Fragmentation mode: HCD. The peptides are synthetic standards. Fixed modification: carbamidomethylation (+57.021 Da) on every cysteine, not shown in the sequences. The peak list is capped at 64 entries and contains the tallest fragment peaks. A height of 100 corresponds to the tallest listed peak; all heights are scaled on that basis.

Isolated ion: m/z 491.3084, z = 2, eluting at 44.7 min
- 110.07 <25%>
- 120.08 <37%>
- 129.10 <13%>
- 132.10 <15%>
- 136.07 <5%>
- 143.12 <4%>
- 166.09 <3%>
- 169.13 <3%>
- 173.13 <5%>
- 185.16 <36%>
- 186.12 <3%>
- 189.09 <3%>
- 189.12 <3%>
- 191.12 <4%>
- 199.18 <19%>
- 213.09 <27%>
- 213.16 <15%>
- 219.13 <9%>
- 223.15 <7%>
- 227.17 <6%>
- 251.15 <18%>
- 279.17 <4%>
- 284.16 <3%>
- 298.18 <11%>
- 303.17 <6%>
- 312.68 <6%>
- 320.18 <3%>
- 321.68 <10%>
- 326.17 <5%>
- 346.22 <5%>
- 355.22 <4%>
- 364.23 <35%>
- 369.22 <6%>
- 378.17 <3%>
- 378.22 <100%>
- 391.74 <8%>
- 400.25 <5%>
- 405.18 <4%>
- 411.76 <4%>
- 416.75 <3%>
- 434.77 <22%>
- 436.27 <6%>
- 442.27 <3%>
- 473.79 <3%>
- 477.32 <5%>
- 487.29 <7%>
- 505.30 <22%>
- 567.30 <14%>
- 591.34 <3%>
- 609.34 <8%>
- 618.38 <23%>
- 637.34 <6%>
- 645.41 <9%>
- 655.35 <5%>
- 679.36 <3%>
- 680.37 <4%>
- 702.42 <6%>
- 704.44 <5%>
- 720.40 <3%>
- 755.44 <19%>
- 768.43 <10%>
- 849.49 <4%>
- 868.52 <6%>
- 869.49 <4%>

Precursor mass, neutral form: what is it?
From (m/z − 1.00728) × 2 we get 980.602 Da.

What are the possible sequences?
LLHLGKTSI (prob. 99%)

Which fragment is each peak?
132.10 = y1 | 219.13 = y2 | 320.18 = y3 | 505.30 = y5 | 618.38 = y6 | 755.44 = y7 | 378.22 = y7++ | 868.52 = y8 | 434.77 = y8++ | 227.17 = b2 | 364.23 = b3 | 477.32 = b4 | 487.29 = y5-H2O | 369.22 = y7-H2O++ | 346.22 = b3-H2O | 645.41 = b6-NH3 | 416.75 = b8-H2O++ | 199.18 = a2 | 186.12 = int(GK) | 189.09 = int(TS) | 223.15 = int(LH-CO) | 251.15 = int(LH) | 400.25 = int(LGKT) | 436.27 = int(HLGK) | 110.07 = H immonium